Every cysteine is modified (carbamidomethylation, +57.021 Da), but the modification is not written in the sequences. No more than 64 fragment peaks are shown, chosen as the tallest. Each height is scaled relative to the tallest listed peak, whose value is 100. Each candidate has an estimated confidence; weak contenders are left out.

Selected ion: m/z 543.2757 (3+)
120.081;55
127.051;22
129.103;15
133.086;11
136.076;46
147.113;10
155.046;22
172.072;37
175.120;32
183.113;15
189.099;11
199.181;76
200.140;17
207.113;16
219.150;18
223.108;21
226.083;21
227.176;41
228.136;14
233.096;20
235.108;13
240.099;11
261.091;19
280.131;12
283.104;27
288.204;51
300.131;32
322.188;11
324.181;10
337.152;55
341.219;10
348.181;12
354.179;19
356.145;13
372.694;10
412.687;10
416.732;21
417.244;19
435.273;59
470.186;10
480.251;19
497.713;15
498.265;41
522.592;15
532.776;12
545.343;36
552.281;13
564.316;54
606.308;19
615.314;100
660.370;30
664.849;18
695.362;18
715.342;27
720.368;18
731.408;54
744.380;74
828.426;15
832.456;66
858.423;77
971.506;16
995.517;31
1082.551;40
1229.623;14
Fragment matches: 615.314 [y10++], 832.456 [y7], 120.081 [F immonium], 731.408 [y6], 288.204 [y2], 136.076 [Y immonium], 498.265 [y8++], 1082.551 [y9], 172.072 [b2], 545.343 [y4], 300.131 [b3], 175.120 [y1], 995.517 [y8], 660.370 [y5], 283.104 [b3-NH3], 155.046 [b2-NH3], 416.732 [y7++], 606.308 [y10-H2O++], 417.244 [y3], 664.849 [y11++], 720.368 [y12-NH3++], 200.140 [int. QV-CO], 207.113 [int. FS-CO], 228.136 [int. QV], 1229.623 [y10], 235.108 [int. FS], 532.776 [y9-H2O++]
Proposed sequence: GNQVFSYTADKEIR, near certain, 99%
Mods: none
Formula: C71H110N20O24
Precursor error: +3.1 ppm
Bond coverage: 12 of 13
Taxon: Homo sapiens
Observed mass: 1626.805 Da

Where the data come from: The sample analysed here came from Homo sapiens. The experiment used HCD for fragmentation.